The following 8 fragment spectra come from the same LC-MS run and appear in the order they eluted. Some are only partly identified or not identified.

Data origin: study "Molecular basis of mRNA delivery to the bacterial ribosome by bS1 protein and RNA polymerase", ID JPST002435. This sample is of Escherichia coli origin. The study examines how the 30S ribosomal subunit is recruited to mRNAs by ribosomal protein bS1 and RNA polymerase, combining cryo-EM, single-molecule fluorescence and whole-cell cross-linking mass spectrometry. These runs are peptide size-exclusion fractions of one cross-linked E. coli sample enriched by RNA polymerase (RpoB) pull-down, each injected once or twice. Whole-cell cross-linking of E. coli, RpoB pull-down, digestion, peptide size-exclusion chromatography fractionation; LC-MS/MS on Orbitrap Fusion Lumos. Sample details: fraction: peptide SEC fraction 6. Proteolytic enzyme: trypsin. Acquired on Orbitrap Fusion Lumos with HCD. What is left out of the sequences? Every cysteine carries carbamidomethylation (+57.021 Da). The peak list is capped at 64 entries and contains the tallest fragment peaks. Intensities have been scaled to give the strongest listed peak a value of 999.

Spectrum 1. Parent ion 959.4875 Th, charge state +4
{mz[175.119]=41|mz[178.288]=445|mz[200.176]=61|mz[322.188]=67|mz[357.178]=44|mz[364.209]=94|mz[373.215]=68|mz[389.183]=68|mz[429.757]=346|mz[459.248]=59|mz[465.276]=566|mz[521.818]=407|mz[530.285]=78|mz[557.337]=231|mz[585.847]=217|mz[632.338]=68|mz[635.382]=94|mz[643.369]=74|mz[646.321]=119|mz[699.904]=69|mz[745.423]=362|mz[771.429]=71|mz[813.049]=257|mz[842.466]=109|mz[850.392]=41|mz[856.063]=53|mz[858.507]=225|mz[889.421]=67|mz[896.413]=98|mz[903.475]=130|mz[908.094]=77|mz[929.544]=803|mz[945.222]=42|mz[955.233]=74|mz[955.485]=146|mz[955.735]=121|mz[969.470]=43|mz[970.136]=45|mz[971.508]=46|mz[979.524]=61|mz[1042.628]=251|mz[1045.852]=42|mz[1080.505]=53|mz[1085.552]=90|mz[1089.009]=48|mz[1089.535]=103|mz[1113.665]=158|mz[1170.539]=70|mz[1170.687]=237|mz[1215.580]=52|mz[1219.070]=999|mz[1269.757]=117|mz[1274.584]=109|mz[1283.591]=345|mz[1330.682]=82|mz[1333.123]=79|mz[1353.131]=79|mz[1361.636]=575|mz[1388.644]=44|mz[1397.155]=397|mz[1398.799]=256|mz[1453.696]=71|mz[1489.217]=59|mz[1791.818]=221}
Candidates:
1. KT[+27.9949]SSLSILAIAGVEPYQEKPGEEYMNEAQLAHFR [outside chance]
2. KTS[+27.9949]SLSILAIAGVEPYQEKPGEEYMNEAQLAHFR [outside chance]
3. KTSS[+27.9949]LSILAIAGVEPYQEKPGEEYMNEAQLAHFR [outside chance]
4. KTSSLS[+27.9949]ILAIAGVEPYQEKPGEEYMNEAQLAHFR [outside chance]
Too few site-determining ions to place the modification firmly.
What each peak is for the leading candidate: 175.119 y_1, 322.188 y_2, 459.248 y_3, 530.285 y_4, 643.369 y_5, 771.429 y_6, 842.466 y_7, 971.508 y_8, 1085.552 y_9, 1791.818 y_15, 896.413 y_15 2+, 1089.009 y_18 2+, 1170.539 y_19 2+, 1219.070 y_20 2+, 813.049 y_20 3+, 1283.591 y_21 2+, 856.063 y_21 3+, 1333.123 y_22 2+, 1361.636 y_23 2+, 908.094 y_23 3+, 1397.155 y_24 2+, 1453.696 y_25 2+, 969.470 y_25 3+, 1489.217 y_26 2+, 373.215 b_7 2+, 858.507 b_8, 429.757 b_8 2+, 929.544 b_9, 465.276 b_9 2+, 1042.628 b_10, 521.818 b_10 2+, 1113.665 b_11, 557.337 b_11 2+, 1170.687 b_12, 585.847 b_12 2+, 1269.757 b_13, 635.382 b_13 2+, 1398.799 b_14, 699.904 b_14 2+, 955.485 b_26 3+, 1080.505 y_18-NH3 2+, 1274.584 y_21-H2O 2+, 1353.131 y_23-NH3 2+, 1388.644 y_24-NH3 2+, 364.209 b_7-H2O 2+, 955.233 parent-NH3 4+, 357.178 internal AGVE, 389.183 internal PYQ, 646.321 internal PYQEK

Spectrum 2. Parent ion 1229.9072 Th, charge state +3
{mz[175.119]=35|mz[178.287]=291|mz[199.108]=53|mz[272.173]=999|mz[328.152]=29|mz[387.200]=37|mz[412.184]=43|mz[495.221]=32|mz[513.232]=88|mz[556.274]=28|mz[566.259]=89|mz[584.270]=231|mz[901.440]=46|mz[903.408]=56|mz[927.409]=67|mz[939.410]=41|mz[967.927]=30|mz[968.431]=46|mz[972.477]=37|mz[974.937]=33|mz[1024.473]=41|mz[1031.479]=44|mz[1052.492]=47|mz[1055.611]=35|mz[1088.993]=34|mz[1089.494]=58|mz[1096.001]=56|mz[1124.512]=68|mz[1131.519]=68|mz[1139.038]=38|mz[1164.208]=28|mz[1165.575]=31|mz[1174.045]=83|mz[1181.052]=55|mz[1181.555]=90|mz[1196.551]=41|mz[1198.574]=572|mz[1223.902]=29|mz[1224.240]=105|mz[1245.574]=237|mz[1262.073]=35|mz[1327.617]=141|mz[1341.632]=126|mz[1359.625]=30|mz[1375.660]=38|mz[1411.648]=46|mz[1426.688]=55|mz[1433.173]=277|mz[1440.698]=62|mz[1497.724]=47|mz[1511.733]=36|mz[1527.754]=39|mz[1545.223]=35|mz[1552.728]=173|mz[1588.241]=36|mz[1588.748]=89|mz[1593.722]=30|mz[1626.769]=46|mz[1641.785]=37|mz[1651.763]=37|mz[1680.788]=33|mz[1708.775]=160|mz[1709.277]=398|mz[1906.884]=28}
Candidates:
1. TPEGQAPEEIIMDQHEE[+14.0157]IEAVEPEASAEQVDPR [favoured]
2. TPEGQAPEEIIMDQHE[+14.0157]EIEAVEPEASAEQVDPR [outside chance]
Too few site-determining ions to place the modification firmly.
What each peak is for the leading candidate: 175.119 y_1, 272.173 y_2, 387.200 y_3, 901.440 y_8, 972.477 y_9, 1198.574 y_11, 1327.617 y_12, 1426.688 y_13, 1497.724 y_14, 1626.769 y_15, 1139.038 y_20 2+, 1196.551 y_21 2+, 1262.073 y_22 2+, 1552.728 y_27 2+, 1588.241 y_28 2+, 1680.788 y_30 2+, 199.108 b_2, 328.152 b_3, 513.232 b_5, 584.270 b_6, 939.410 b_9, 1052.492 b_10, 1165.575 b_11, 1411.648 b_13, 903.408 b_16 2+, 974.937 b_17 2+, 1031.479 b_18 2+, 1096.001 b_19 2+, 1131.519 b_20 2+, 1181.052 b_21 2+, 1245.574 b_22 2+, 1708.775 b_31 2+, 1181.555 y_11-NH3, 495.221 b_5-H2O, 566.259 b_6-H2O, 556.274 a_6, 1223.902 parent-H2O 3+, 1224.240 parent-NH3 3+, 412.184 internal PEGQ, 1588.748 y_28 2+ isotope, 1709.277 b_31 2+ isotope

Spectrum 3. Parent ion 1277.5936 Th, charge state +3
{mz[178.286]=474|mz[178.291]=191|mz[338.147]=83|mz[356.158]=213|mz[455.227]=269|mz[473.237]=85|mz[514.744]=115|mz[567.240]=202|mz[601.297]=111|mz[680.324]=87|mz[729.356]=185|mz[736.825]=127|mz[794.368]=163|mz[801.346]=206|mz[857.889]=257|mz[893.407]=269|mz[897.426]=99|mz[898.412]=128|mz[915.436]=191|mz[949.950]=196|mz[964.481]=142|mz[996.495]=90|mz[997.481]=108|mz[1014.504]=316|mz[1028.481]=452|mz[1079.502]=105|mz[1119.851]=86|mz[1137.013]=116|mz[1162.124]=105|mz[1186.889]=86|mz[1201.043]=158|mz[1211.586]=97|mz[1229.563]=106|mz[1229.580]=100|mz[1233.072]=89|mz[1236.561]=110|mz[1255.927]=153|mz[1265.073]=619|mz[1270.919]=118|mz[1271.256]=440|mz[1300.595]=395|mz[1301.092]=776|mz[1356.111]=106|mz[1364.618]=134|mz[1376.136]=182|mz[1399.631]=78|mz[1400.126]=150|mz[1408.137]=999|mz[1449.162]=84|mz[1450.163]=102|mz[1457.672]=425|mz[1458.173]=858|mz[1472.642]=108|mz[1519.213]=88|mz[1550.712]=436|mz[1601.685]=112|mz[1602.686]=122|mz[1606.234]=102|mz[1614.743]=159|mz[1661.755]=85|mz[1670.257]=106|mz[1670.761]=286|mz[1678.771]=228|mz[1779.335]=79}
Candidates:
1. NGTTVQQWVSQAGAQDCVLALENESNPHNLGGM[+15.9949]MR via the M+2 peak [uncertain]
2. NGTTVQQWVSQAGAQDCVLALENESNPHNLGGMM[+15.9949]R via the M+2 peak [uncertain]
Too few site-determining ions to place the modification firmly.
What each peak is for the leading candidate: 567.240 y_5, 680.324 y_6, 794.368 y_7, 1028.481 y_9, 514.744 y_9 2+, 1229.563 y_11, 1472.642 y_13, 736.825 y_13 2+, 1601.685 y_14, 801.346 y_14 2+, 857.889 y_15 2+, 893.407 y_16 2+, 949.950 y_17 2+, 1079.502 y_19 2+, 1137.013 y_20 2+, 1201.043 y_21 2+, 1236.561 y_22 2+, 1265.073 y_23 2+, 1300.595 y_24 2+, 1364.618 y_25 2+, 1408.137 y_26 2+, 1457.672 y_27 2+, 1550.712 y_28 2+, 1614.743 y_29 2+, 1678.771 y_30 2+, 473.237 b_5, 601.297 b_6, 729.356 b_7, 915.436 b_8, 1014.504 b_9, 964.481 y_9-CH4SO, 1233.072 y_23-CH4SO 2+, 1356.111 y_25-NH3 2+, 1376.136 y_26-CH4SO 2+, 1399.631 y_26-NH3 2+, 1449.162 y_27-NH3 2+, 1606.234 y_29-NH3 2+, 1670.257 y_30-NH3 2+, 356.158 b_4-H2O, 455.227 b_5-H2O, 897.426 b_8-H2O, 898.412 b_8-NH3, 996.495 b_9-H2O, 997.481 b_9-NH3, 1211.586 b_11-H2O, 1270.919 parent-H2O 3+, 1271.256 parent-NH3 3+, 1301.092 y_24 2+ isotope, 1400.126 y_26-NH3 2+ isotope, 1458.173 y_27 2+ isotope, 1602.686 y_14 isotope, 1670.761 y_30-NH3 2+ isotope

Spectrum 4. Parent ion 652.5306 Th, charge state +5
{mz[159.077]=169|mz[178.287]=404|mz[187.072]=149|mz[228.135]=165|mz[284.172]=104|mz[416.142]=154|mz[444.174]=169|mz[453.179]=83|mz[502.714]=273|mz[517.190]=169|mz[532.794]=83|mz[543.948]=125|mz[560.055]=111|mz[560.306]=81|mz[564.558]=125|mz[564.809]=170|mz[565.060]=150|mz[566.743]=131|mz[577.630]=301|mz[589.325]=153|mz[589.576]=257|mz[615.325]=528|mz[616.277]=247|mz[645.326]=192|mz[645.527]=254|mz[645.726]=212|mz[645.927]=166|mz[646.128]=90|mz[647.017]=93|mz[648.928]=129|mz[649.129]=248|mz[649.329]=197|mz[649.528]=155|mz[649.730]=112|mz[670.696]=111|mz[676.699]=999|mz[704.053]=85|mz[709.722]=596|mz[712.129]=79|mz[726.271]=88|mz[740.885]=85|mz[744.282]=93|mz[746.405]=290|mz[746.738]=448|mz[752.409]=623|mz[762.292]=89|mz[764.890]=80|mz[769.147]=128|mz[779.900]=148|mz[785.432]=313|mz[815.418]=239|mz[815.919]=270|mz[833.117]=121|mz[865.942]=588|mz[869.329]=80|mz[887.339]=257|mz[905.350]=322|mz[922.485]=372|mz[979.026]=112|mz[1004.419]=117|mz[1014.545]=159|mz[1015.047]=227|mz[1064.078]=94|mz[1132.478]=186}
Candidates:
1. DANDTGSTE[+14.0157]VQVALLTAQINHLQGHFAEHK [uncertain]
What each peak is: 284.172 y_2, 779.900 y_13 2+, 815.418 y_14 2+, 543.948 y_14 3+, 865.942 y_15 2+, 577.630 y_15 3+, 922.485 y_16 2+, 615.325 y_16 3+, 979.026 y_17 2+, 1014.545 y_18 2+, 676.699 y_18 3+, 1064.078 y_19 2+, 709.722 y_19 3+, 752.409 y_20 3+, 785.432 y_21 3+, 833.117 y_22 3+, 187.072 b_2, 416.142 b_4, 517.190 b_5, 762.292 b_8, 905.350 b_9, 1004.419 b_10, 1132.478 b_11, 744.282 b_8-H2O, 887.339 b_9-H2O, 159.077 a_2, 648.928 parent-H2O 5+, 649.129 parent-NH3 5+, 228.135 internal VQ, 649.329 parent-NH3 5+ isotope, 649.528 parent-NH3 5+ 2nd isotope, 649.730 parent-NH3 5+ 3rd isotope, 815.919 y_14 2+ isotope, 1015.047 y_18 2+ isotope

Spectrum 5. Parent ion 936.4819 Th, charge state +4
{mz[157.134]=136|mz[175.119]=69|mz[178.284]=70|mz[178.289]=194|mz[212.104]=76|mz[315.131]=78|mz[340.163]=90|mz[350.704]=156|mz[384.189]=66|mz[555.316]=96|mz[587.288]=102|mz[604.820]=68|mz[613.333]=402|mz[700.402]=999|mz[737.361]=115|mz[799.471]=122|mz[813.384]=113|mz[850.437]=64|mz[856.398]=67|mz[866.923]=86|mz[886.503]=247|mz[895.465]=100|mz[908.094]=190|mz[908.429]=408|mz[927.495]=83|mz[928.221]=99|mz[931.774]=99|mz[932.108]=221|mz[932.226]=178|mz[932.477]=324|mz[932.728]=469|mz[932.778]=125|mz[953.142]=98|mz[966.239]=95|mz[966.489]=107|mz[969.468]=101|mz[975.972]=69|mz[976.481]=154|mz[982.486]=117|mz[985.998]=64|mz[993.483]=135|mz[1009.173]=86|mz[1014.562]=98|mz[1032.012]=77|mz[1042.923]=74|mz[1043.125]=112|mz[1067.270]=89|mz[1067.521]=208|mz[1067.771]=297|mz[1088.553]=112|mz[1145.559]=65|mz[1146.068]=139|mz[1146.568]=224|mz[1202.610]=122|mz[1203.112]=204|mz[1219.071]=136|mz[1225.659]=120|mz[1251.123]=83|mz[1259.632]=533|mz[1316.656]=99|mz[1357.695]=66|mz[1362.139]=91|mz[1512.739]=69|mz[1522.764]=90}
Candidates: none found

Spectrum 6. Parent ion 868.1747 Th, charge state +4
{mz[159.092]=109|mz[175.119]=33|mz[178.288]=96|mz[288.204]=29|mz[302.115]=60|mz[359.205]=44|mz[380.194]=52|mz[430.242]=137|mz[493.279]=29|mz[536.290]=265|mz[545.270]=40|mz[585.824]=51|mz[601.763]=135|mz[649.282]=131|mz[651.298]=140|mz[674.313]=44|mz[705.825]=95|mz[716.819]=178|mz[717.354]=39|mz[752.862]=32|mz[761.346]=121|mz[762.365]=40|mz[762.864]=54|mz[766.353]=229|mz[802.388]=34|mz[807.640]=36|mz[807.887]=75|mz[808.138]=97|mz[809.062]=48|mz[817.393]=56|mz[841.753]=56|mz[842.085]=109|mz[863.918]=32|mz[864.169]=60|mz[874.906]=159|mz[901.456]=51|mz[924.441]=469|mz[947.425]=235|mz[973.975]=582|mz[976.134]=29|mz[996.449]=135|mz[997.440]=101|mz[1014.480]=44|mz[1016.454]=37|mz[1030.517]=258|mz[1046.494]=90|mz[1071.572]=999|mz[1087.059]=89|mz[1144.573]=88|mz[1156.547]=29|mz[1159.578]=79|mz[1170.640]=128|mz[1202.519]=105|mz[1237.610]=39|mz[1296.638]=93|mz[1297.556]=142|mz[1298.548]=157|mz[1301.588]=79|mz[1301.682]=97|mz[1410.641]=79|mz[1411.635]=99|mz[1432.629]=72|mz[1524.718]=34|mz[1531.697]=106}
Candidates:
1. LEHLCE[+14.0157]AEWDLLVVDEAHHLVWSEDAPSR [uncertain]
2. LEHLCEAE[+14.0157]WDLLVVDEAHHLVWSEDAPSR [uncertain]
Too few site-determining ions to place the modification firmly.
What each peak is for the leading candidate: 175.119 y_1, 359.205 y_3, 430.242 y_4, 545.270 y_5, 674.313 y_6, 761.346 y_7, 947.425 y_8, 1046.494 y_9, 1159.578 y_10, 1296.638 y_11, 717.354 y_12 2+, 817.393 y_14 2+, 874.906 y_15 2+, 924.441 y_16 2+, 973.975 y_17 2+, 1030.517 y_18 2+, 1087.059 y_19 2+, 1144.573 y_20 2+, 1237.610 y_21 2+, 807.640 y_27 4+, 380.194 b_3, 493.279 b_4, 996.449 b_8, 1297.556 b_10, 649.282 b_10 2+, 1410.641 b_11, 705.825 b_11 2+, 762.365 b_12 2+, 841.753 b_21 3+, 863.918 parent-NH3 4+, 302.115 internal WD, 159.092 imm. W, 762.864 b_12 2+ isotope, 807.887 y_27 4+ isotope, 808.138 y_27 4+ 2nd isotope, 842.085 b_21 3+ isotope, 864.169 parent-NH3 4+ isotope, 1298.548 b_10 isotope, 1411.635 b_11 isotope

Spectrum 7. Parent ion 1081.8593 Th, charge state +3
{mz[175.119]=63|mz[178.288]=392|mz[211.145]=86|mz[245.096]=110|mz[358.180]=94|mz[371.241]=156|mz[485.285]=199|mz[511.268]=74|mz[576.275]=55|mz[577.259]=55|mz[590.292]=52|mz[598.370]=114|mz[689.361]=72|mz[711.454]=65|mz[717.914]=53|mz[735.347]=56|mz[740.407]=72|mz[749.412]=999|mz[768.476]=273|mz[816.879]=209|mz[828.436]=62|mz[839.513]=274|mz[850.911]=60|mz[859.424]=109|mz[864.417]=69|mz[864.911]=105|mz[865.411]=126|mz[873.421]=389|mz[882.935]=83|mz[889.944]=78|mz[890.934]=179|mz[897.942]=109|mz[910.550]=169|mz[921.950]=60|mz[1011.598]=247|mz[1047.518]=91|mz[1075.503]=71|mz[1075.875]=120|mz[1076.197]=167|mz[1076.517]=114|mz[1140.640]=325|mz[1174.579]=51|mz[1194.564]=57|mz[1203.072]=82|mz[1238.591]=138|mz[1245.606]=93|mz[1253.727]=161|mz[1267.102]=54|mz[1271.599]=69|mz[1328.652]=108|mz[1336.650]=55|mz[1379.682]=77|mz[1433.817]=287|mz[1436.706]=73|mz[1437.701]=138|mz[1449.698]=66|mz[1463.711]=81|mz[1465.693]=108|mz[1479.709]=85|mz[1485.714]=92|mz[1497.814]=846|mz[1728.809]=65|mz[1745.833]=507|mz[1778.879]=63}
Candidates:
1. DIKEQE[+14.0157]VYM[+15.9949]GEIPLMTD[+14.0157]NGTFVINGTER [outside chance]
2. DIKE[+14.0157]QEVYM[+15.9949]GEIPLMTD[+14.0157]NGTFVINGTER [outside chance]
3. D[+14.0157]IKEQEVYM[+15.9949]GEIPLMTD[+14.0157]NGTFVINGTER [outside chance]
Too few site-determining ions to place the modification firmly.
What each peak is for the leading candidate: 175.119 y_1, 576.275 y_5, 689.361 y_6, 1336.650 y_12, 1437.701 y_13, 1778.879 y_16, 889.944 y_16 2+, 1194.564 y_21 2+, 1465.693 b_12

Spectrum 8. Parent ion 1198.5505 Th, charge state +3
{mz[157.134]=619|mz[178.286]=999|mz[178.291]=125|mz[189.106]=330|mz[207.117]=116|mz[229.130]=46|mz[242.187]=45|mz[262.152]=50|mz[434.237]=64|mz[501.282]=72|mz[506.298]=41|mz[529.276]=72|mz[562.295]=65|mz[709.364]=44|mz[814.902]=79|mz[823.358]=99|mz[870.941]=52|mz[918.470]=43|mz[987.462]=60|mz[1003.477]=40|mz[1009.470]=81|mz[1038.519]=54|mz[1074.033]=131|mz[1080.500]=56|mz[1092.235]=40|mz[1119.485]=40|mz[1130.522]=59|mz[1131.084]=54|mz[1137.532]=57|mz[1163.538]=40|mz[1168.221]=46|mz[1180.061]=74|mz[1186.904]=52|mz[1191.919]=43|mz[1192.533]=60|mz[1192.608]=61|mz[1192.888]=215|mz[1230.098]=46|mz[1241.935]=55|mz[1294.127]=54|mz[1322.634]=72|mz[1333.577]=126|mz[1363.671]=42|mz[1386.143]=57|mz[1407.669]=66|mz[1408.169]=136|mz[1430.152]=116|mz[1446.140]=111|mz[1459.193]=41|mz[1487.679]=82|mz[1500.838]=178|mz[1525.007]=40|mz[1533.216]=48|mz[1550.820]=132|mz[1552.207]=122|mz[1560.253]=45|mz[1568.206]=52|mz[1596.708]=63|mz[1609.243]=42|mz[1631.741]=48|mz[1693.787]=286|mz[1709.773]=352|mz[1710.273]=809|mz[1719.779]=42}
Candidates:
1. GDGFIECGNGQVVTWCIGHLLEQ[+0.9840]AQPDAYDSR [outside chance]
2. GDGFIECGNGQVVTWCIGHLLEQAQ[+0.9840]PDAYDSR [outside chance]
Too few site-determining ions to place the modification firmly.
What each peak is for the leading candidate: 262.152 y_2, 823.358 y_7, 987.462 y_17 2+, 1080.500 y_18 2+, 1230.098 y_21 2+, 1294.127 y_22 2+, 1322.634 y_23 2+, 1408.169 y_25 2+, 1333.577 b_13, 1386.143 b_25 2+, 1609.243 b_29 2+, 1710.273 b_31 2+, 1192.533 parent-H2O 3+, 1192.888 parent-NH3 3+